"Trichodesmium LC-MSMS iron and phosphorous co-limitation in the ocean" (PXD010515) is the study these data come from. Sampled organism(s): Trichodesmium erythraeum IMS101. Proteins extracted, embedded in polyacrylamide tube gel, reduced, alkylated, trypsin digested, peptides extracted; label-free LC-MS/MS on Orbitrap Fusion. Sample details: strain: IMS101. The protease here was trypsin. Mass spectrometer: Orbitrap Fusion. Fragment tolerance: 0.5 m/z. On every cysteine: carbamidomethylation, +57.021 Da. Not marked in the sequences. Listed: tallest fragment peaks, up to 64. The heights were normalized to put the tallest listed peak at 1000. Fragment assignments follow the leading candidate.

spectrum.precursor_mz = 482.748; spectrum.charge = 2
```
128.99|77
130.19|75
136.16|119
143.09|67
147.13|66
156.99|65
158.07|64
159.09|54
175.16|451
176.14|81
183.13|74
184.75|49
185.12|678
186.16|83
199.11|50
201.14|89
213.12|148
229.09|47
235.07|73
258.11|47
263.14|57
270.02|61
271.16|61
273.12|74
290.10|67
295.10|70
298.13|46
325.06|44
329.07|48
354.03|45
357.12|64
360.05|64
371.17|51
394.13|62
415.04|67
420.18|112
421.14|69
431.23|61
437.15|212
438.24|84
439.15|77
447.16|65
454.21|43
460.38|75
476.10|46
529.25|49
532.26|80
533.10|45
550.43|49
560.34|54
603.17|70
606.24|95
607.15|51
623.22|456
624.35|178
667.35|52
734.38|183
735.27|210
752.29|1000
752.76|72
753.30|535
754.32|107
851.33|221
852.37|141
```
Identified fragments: {"y1": 175.16, "y2": 290.10, "y3": 437.15, "y4": 623.22, "y5": 752.29, "y6": 851.33, "b2": 213.12, "y2-NH3": 273.12, "y3-NH3": 420.18, "y4-NH3": 606.24, "y5-H2O": 734.38, "y5-NH3": 735.27, "a2": 185.12, "y3 M+1": 438.24, "y4 M+1": 624.35, "y6 M+1": 852.37}
Sequence: LVEWFDR - 99%
Molecular formula: C46H65N11O12
Matched intensity: 55%
Backbone bonds with an ion: 6 of 6
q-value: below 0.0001
Protein: Glycine cleavage T protein (Aminomethyl transferase) (Tery_4696, Q10VR5)
Protein positions: 113-119
Organism: Trichodesmium erythraeum
Residues whose order the peaks leave open: none